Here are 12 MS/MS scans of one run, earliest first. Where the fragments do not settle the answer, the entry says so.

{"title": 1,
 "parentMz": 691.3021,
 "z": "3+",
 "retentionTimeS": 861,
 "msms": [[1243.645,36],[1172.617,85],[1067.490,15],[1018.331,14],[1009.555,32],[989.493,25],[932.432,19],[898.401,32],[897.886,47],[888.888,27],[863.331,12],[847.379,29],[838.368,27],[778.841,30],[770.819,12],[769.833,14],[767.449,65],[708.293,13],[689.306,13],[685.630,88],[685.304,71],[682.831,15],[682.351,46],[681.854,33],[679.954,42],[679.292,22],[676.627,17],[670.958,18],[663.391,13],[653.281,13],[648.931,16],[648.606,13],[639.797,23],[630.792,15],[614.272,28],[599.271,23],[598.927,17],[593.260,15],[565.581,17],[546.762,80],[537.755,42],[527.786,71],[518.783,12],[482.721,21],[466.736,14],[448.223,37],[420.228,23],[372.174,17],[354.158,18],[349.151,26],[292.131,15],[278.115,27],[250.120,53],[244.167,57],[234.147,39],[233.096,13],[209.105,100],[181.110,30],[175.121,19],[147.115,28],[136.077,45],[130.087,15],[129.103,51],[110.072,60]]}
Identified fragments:
  110.07 immonium H
  129.10 y1-H2O
  130.09 y1-NH3
  136.08 immonium Y
  147.12 y1
  234.15 y2
  250.12 a2
  278.12 b2
  537.76 y9-H2O(2+)
  546.76 y9(2+)
  630.79 y11-H2O(2+)
  639.80 y11(2+)
  679.29 b5
  685.30 p-H2O(3+)
  685.63 p-NH3(3+)
  708.29 y6
  769.83 y13-H2O(2+)
  778.84 y13(2+)
  838.37 y14-H2O(2+)
  847.38 y14(2+)
  863.33 b14(2+)
  888.89 y15-H2O(2+)
  897.89 y15(2+)
Sequences that fit:
- NYTHYDADIRDHEGISK and a calcium ion in place of two protons (+37.947 Da), position not fixed by the fragments (confidence 90%)

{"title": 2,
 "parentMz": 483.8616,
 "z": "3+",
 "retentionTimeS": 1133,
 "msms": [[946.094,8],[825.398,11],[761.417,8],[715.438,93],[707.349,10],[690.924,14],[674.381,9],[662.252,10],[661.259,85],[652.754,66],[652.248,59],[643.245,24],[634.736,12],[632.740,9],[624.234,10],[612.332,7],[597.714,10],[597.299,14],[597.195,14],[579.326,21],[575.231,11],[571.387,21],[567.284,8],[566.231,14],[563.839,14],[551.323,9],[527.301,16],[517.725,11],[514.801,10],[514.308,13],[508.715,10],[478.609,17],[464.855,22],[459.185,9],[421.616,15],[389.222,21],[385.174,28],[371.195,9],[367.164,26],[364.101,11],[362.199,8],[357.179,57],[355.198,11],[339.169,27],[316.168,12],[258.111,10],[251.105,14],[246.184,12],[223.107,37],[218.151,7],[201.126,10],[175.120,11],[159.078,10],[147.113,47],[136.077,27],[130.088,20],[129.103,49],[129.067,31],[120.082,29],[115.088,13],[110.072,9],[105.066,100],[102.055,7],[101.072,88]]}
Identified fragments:
  101.07 a2
  120.08 immonium F
  129.07 b2
  129.10 y1-H2O
  130.09 y1-NH3
  147.11 y1
  316.17 y2-NH3
  362.20 y5(2+)
  464.86 y12(3+)
  508.72 y8-H2O(2+)
  517.73 y8(2+)
  566.23 y9-H2O(2+)
  575.23 y9(2+)
  624.23 y10-NH3(2+)
  632.74 y10(2+)
  652.25 y11-H2O(2+)
  652.75 y11-NH3(2+)
  661.26 y11(2+)
Sequences that fit:
- GAGDDSADDKFWK with a calcium ion in place of two protons (+37.947 Da) (unlocalised) (confidence 90%)

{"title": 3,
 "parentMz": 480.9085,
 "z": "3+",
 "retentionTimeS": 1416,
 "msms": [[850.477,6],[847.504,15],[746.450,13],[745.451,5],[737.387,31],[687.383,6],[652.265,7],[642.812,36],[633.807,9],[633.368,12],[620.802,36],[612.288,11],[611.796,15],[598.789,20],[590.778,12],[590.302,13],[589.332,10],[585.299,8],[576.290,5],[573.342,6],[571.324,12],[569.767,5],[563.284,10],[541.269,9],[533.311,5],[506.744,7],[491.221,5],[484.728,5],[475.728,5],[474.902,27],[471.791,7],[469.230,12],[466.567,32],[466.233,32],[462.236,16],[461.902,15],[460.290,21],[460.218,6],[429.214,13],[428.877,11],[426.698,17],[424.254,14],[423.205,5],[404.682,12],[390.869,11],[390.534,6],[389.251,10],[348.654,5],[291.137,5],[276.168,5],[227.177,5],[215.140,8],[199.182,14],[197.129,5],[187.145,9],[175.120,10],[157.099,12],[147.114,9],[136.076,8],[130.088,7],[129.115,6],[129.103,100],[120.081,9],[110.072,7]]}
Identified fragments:
  129.10 a2
  129.12 immonium R
  157.10 b2
  175.12 y1
  276.17 y2
  389.25 y3
  390.53 y10(3+)
  426.70 b8(2+)
  428.88 y11(3+)
  429.21 y11(3+) M+1
  460.29 y4
  461.90 y12(3+)
  462.24 y12(3+) M+1
  474.90 p-H2O(3+)
  491.22 b9(2+)
  571.32 y5-H2O
  576.29 y10-H2O(2+)
  585.30 y10(2+)
  589.33 y5
  633.81 b12(2+)
  642.81 y11(2+)
Sequences that fit:
- GVDIETAKEALTR with a calcium ion in place of two protons (+37.947 Da); the site is not settled (confidence 90%)

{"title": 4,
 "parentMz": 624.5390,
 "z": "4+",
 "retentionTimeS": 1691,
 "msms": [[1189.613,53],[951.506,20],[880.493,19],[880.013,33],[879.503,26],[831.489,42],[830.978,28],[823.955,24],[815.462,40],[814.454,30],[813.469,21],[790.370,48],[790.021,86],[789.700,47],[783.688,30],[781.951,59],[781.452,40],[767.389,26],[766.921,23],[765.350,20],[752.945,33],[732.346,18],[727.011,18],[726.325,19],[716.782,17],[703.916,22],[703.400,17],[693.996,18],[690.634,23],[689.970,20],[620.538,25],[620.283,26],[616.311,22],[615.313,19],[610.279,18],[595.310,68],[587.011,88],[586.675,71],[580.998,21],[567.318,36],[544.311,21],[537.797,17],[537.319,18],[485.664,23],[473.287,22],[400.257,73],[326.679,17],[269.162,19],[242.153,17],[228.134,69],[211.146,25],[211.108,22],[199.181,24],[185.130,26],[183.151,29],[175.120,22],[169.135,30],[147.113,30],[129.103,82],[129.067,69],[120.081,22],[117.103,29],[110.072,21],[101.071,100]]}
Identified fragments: no assignments
Sequences that fit: none found

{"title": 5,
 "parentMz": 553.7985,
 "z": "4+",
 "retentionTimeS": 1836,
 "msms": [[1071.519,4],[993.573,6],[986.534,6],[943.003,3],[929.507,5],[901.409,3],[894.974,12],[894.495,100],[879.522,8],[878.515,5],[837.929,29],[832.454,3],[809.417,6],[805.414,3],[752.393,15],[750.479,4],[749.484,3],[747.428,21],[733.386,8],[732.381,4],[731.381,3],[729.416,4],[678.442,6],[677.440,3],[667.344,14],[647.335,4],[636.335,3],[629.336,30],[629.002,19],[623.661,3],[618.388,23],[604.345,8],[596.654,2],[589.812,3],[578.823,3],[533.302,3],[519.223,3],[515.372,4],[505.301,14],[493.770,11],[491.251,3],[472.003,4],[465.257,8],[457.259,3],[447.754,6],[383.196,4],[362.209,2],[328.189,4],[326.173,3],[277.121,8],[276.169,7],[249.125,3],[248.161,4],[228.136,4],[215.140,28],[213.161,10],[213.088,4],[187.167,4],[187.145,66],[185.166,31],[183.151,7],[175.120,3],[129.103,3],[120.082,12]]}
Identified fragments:
  175.12 y1
  185.17 a2
  213.16 b2
  228.14 internal GLG
  276.17 y2
  326.17 internal IDP
  328.19 b3
  383.20 internal DPLG
  465.26 y8(2+)
  472.00 y18(4+)
  493.77 y9(2+)
  533.30 y4
  578.82 y11(2+)
  596.65 y17(3+)
  604.35 y5
  629.00 y18(3+)
  629.34 y18(3+) M+1
  647.34 y12(2+)
  667.34 y19(3+)
  733.39 y6
  752.39 y14(2+)
  809.42 y15(2+)
  832.45 y7
  837.93 y16(2+)
  929.51 y8
  943.00 y18(2+)
  986.53 y9
Sequences that fit:
- VIDPLGNPIDGLGPVEAKETR and a sodium ion in place of a proton (+21.982 Da), position not fixed by the fragments (confidence 90%)

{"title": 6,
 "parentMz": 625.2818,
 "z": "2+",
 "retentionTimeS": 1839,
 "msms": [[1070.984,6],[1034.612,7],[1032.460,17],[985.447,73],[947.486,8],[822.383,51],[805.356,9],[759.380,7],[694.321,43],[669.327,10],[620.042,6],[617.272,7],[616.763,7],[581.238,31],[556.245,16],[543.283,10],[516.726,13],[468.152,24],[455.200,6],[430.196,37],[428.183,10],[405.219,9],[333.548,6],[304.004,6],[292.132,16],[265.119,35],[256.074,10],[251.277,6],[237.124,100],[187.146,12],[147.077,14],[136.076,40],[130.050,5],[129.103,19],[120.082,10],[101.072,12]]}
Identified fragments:
  101.07 immonium Q
  130.05 y1-NH3
  136.08 immonium Y
  147.08 y1
  237.12 a2
  265.12 b2
  292.13 internal YQ
  405.22 internal YQI
  428.18 b3
  468.15 y4
  556.25 b4
  581.24 y5
  616.76 p-NH3(2+)
  669.33 b5
  694.32 y6
  805.36 y7-NH3
  822.38 y7
  985.45 y8
  1032.46 b8
Sequences that fit:
- TYYQIIPDAQ + a potassium ion in place of a proton (+37.956 Da) (site open) (confidence 90%)

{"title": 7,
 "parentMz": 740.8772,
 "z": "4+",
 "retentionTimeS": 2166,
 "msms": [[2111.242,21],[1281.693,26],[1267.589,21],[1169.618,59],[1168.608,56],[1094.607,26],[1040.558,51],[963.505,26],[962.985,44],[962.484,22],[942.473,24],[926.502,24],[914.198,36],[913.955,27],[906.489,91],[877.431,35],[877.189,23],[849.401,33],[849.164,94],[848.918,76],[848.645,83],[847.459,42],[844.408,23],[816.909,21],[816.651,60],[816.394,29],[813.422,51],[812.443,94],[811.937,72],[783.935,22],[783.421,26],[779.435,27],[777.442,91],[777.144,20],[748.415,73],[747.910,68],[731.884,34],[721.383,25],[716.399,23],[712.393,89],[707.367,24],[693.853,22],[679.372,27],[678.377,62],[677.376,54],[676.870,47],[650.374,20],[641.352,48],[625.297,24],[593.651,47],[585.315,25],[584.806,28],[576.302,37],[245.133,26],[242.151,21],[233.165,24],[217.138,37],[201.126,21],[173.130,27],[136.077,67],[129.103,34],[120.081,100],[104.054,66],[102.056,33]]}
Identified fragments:
  102.06 immonium E
  104.05 immonium M
  120.08 immonium F
  242.15 internal IQ
  576.30 y11-NH3(2+)
  584.81 y11(2+)
  625.30 b11-H2O(2+)
  641.35 y12(2+)
  676.87 y13(2+)
  677.38 y13(2+) M+1
  678.38 b6
  712.39 y14(2+)
  716.40 y7
  747.91 y15(2+)
  748.42 y15(2+) M+1
  777.44 b7
  783.42 y16(2+)
  811.94 y17(2+)
  812.44 y17(2+) M+1
  813.42 y8
  847.46 y18(2+)
  906.49 b8
  926.50 y9
  962.48 y20(2+)
  962.99 y20(2+) M+1
  1040.56 y10
  1168.61 y11
  1169.62 y11 M+1
  1267.59 b11
  1281.69 y12
Sequences that fit:
- LRGFGFVEMDDAGAAAAIQNLD[-18.0106]GKELGGR (confidence 85%)
- something unlisted (confidence 15%)
Mods: dehydration on D22
Theoretical neutral mass: 2959.4610 Da

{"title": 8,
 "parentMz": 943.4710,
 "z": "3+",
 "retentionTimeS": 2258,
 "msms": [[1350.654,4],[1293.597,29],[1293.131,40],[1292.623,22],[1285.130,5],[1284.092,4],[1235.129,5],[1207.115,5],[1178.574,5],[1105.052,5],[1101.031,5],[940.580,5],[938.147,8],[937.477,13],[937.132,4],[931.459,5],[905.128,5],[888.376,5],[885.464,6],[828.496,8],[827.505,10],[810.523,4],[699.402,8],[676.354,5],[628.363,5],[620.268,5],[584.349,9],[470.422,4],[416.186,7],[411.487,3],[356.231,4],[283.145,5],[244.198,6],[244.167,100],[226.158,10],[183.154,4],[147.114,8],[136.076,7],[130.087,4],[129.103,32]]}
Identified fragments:
  129.10 y1-H2O
  130.09 y1-NH3
  136.08 immonium Y
  147.11 y1
  226.16 y2-H2O
  244.17 y2
  283.15 b3-H2O
  356.23 internal KAGV
  416.19 b4
  620.27 b6
  628.36 y6
  699.40 y7
  827.51 y8
  937.13 p-H2O(3+)
  937.48 p-NH3(3+)
  940.58 y9
  1178.57 b23(2+)
  1235.13 b24(2+)
  1284.09 b25-NH3(2+)
  1292.62 b25(2+)
  1293.13 b25(2+) M+1
Sequences that fit:
- DGKDGFGFNAATGEYEDLIKAGVIDPK selected as M+1 (confidence 80%)
- DGKDGFGFN[+0.9840]AATGEYEDLIKAGVIDPK (confidence 10%)
- something unlisted (confidence 10%)
A deamidated peptide is hard to tell from a heavier isotope of the unmodified one.

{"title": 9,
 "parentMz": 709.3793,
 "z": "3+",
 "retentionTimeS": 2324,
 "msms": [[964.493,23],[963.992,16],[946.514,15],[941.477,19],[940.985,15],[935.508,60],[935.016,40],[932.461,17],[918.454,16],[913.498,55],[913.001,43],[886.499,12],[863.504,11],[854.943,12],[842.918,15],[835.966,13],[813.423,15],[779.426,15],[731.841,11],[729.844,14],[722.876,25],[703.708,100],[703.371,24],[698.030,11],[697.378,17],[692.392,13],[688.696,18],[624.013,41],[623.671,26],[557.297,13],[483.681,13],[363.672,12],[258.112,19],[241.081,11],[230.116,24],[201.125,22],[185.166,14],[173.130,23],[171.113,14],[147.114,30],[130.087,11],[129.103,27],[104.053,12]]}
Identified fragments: no assignments
Sequences that fit: no reliable match

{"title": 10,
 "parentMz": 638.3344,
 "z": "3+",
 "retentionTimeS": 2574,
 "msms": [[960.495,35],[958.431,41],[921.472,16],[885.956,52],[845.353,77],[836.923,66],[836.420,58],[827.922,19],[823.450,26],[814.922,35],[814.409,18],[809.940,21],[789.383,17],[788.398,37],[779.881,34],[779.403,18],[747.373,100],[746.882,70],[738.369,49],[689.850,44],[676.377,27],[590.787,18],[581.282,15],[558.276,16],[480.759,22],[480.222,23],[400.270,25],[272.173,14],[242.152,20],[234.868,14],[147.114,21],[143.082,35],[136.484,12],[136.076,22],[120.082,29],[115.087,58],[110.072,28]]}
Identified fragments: no assignments
Sequences that fit: unknown

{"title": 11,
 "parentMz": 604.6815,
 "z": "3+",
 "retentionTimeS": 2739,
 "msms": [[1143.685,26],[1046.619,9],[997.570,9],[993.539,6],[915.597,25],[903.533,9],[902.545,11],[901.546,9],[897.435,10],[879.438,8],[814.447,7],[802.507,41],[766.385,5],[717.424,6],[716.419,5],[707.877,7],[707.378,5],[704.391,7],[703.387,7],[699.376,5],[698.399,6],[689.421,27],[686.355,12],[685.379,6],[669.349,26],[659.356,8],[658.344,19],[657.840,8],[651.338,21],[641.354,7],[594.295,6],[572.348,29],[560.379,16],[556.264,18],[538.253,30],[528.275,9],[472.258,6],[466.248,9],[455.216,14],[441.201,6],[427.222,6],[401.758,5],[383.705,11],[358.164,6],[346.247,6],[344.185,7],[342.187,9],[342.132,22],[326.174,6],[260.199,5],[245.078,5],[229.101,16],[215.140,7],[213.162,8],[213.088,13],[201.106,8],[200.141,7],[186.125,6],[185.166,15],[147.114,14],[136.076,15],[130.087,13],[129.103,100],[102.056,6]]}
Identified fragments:
  102.06 immonium E
  129.10 y1-H2O
  130.09 y1-NH3
  147.11 y1
  200.14 y2-H2O
  201.11 internal PM-CO
  213.09 b2
  215.14 internal IT
  229.10 internal PM
  245.08 internal DE
  326.17 internal EIT-H2O
  342.13 b3
  342.19 internal IPM
  344.19 internal EIT
  346.25 y3
  358.16 internal DEI
  401.76 y7(2+)
  427.22 a4
  455.22 b4
  538.25 b5-H2O
  556.26 b5
  560.38 y5
  572.35 y10(2+)
  641.35 a6
  651.34 b6-H2O
  669.35 b6
  689.42 y6
  802.51 y7
  879.44 b8-H2O
  897.44 b8
  915.60 y8
  1143.69 y10
Sequences that fit:
- PDEITIPMILETLKAK (confidence 99%)
Mods: none
Theoretical neutral mass: 1811.0114 Da

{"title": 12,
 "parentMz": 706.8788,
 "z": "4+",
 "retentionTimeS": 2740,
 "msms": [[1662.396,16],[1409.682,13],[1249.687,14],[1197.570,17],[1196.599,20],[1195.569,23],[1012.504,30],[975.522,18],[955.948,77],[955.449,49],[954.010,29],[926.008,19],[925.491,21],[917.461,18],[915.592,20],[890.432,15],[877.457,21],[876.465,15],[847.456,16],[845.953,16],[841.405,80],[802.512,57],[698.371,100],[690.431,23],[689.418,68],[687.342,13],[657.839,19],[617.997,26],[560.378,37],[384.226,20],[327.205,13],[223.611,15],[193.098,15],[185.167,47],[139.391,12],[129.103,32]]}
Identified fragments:
  129.10 y1-H2O
  193.10 a2
  560.38 y5
  689.42 y6
  802.51 y7
  841.41 b15(2+)
  915.59 y8
  925.49 y16(2+)
  955.45 b17(2+)
  955.95 b17(2+) M+1
  975.52 b9
Sequences that fit:
- GYIDKGELVPDEITIPMILETLKAK, carrying a calcium ion in place of two protons (+37.947 Da) at an undetermined site (confidence 40%)
- something unlisted (confidence 60%)

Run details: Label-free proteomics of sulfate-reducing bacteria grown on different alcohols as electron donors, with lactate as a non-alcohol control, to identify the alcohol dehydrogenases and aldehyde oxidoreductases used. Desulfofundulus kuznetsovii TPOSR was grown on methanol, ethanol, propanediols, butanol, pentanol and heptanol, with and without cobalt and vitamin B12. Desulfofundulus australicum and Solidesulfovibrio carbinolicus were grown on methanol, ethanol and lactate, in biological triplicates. Sample conditions: material: cells; genotype: wild type; treatment: electron donor: ethanol; dose: 20 mM; medium: sulfate basal medium with cobalt and vitamin B12; time: mid-exponential phase. Enzyme: trypsin. Acquired on Orbitrap Exploris 480 with HCD.